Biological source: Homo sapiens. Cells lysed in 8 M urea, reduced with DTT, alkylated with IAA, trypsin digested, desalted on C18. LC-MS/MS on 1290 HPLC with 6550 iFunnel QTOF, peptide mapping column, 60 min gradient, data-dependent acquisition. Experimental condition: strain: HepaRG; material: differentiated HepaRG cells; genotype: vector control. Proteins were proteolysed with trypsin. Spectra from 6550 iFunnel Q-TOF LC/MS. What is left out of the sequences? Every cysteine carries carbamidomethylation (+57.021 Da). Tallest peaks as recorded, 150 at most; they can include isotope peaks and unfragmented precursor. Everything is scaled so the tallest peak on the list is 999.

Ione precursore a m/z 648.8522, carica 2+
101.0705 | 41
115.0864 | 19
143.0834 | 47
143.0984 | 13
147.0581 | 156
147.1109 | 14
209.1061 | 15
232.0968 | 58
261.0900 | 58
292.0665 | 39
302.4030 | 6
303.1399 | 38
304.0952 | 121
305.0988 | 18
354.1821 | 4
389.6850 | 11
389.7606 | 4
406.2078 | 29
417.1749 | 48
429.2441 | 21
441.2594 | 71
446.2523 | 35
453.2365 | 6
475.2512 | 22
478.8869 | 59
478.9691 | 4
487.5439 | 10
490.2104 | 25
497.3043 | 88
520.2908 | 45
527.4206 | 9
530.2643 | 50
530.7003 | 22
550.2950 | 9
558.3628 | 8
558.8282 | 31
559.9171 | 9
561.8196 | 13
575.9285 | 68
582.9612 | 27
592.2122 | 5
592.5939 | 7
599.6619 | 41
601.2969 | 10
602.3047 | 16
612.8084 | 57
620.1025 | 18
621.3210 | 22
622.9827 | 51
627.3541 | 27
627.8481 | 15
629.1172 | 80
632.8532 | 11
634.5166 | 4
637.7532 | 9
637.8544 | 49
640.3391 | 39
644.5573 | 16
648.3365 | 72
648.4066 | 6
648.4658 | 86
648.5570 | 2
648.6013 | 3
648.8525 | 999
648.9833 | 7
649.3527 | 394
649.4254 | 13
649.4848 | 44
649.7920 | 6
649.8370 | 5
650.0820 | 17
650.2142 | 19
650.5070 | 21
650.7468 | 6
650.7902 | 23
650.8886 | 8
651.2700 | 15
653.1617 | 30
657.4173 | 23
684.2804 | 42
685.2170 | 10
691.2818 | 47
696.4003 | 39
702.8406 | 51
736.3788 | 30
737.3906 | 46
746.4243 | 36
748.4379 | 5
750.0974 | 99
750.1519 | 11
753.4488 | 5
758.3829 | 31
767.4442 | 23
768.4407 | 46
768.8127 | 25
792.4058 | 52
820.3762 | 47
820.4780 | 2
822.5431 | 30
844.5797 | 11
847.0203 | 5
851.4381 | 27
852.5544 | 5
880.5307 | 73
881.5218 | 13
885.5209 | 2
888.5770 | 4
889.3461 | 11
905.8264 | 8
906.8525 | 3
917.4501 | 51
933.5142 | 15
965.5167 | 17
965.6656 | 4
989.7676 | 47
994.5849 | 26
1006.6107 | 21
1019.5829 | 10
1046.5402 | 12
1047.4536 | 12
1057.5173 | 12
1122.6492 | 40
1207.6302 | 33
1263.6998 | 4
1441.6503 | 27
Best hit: [+43.0058]-MELLAHLLGEK (fairly confident)
Monoisotopic mass: 1295.6908 Da
Backbone bonds with an ion: 7 of 10
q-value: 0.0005
Stretches of unproven order: H6-L7, L8-E10
Identified fragments:
147.0581  a(1)
147.1109  y(1)
304.0952  b(2)
305.0988  b(2) isotope
417.1749  b(3)
446.2523  y(4)
497.3043  y(9)(2+)
530.2643  b(4)
561.8196  y(10)(2+)
601.2969  b(5)
640.3391  prec-17(2+)
648.8525  prec(2+)
649.3527  prec(2+) isotope
696.4003  y(6)
767.4442  y(7)
851.4381  b(7)
880.5307  y(8)
1122.6492  y(10)